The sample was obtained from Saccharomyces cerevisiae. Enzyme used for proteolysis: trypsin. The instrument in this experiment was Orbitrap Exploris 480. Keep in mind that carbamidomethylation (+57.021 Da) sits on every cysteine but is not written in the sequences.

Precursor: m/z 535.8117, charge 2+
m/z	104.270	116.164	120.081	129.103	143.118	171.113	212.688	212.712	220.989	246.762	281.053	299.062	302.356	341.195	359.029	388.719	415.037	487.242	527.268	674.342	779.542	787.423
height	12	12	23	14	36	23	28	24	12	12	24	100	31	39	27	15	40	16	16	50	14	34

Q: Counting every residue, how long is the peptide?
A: 9 residues in total.

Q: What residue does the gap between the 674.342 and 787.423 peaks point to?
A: Delta = 113.081; match: leucine or isoleucine (L/I) (residue mass 113.084).

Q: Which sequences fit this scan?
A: GLLIFWHGK (prob. 99%)

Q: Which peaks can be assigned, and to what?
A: 120.081 = immonium F; 129.103 = y1-H2O; 143.118 = a2; 171.113 = b2; 341.195 = y3; 527.268 = y4; 674.342 = y5; 787.423 = y6

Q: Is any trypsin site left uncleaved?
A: Count: 0.

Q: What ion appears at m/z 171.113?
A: The annotation at m/z 171.113 is b2, which stands for the first 2 residues (GL), charge 1+.